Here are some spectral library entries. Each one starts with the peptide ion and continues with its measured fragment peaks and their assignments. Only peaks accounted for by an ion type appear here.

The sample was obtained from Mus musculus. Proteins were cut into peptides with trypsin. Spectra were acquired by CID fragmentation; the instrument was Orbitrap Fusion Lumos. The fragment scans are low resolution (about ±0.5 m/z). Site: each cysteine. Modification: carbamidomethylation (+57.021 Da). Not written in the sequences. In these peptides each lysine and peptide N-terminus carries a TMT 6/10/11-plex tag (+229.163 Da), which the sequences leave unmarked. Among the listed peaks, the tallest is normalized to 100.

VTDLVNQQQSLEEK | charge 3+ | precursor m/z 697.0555
376.3 Th, 78 (y1)
505.3 Th, 95 (y2)
564.5 Th, 47 (b8²⁺)
628.5 Th, 67 (b9²⁺)
634.5 Th, 88 (y3)
663.0 Th, 89 (b10-H2O²⁺)
667.1 Th, 62 (y9²⁺)
672.0 Th, 100 (b10²⁺)
728.4 Th, 17 (b11²⁺)
747.5 Th, 33 (y4)
757.4 Th, 70 (b5)
793.0 Th, 72 (b12²⁺)
830.3 Th, 19 (y12²⁺)
834.5 Th, 56 (y5)
857.6 Th, 29 (b13²⁺)
871.4 Th, 35 (b6)
962.6 Th, 18 (y6)
999.6 Th, 18 (b7)
1127.6 Th, 21 (b8)
Certainty: 99%

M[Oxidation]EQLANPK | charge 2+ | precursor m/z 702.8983
473.3 Th, 100 (y2)
658.4 Th, 52 (y4)
694.0 Th, 52 (parent-H2O²⁺)
932.5 Th, 65 (b6)
Certainty: 99%

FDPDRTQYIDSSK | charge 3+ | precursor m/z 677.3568
376.2 Th, 8 (y1)
492.2 Th, 75 (b2)
493.2 Th, 11 (b2 13C)
550.3 Th, 34 (y3)
551.3 Th, 7 (y3 13C)
626.9 Th, 7 (b8²⁺)
655.1 Th, 13 (y9-H2O²⁺)
664.1 Th, 25 (y9²⁺)
704.5 Th, 14 (b4)
705.3 Th, 5 (b4 13C)
741.1 Th, 40 (b10²⁺)
769.8 Th, 100 (y11²⁺)
778.4 Th, 6 (y5)
Certainty: 99%

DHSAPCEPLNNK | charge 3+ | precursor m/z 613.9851
376.3 Th, 15 (y1)
407.8 Th, 88 (y5²⁺)
449.4 Th, 17 (b6²⁺)
482.2 Th, 7 (b2)
490.4 Th, 29 (y2)
513.7 Th, 58 (b7²⁺)
562.5 Th, 36 (b8²⁺)
569.5 Th, 16 (b3)
587.3 Th, 18 (y3-NH3)
601.0 Th, 83 (y8²⁺)
604.4 Th, 39 (y3)
640.3 Th, 100 (b4)
641.4 Th, 37 (b4 13C)
676.0 Th, 32 (b10²⁺)
717.4 Th, 12 (y4)
797.5 Th, 13 (y5-NH3)
814.5 Th, 47 (y5)
815.5 Th, 24 (y5 13C)
897.4 Th, 9 (b6)
1026.5 Th, 33 (b7)
Certainty: 99%